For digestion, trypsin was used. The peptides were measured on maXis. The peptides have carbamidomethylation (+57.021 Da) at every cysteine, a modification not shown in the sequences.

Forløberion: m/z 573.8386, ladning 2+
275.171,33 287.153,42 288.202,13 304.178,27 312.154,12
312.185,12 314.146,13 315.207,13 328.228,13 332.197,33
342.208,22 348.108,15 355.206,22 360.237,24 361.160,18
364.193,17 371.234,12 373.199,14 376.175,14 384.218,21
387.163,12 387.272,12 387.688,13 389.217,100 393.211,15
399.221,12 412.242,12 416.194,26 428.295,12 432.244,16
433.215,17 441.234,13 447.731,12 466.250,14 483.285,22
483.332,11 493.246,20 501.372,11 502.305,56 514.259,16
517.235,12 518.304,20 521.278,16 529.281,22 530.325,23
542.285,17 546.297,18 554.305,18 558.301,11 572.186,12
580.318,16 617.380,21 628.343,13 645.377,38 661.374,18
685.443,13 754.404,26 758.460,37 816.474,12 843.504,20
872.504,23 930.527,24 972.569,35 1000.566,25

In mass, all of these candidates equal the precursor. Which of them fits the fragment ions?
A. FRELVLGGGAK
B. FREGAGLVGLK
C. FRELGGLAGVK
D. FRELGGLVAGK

It is A, FRELVLGGGAK. A count of matched b and y ions gives 12 for A, 4 for B, 5 for C and 7 for D.

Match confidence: secure
Labelled peaks:
275.17 y3
287.15 b2-NH3
304.18 b2
332.20 y4
342.21 internal ELV
389.22 y5
416.19 b3-NH3
433.22 b3
502.31 y6
529.28 b4-NH3
546.30 b4
617.38 a5
628.34 b5-NH3
645.38 b5
758.46 b6
843.50 y9
872.50 b8
972.57 a10
1000.57 b10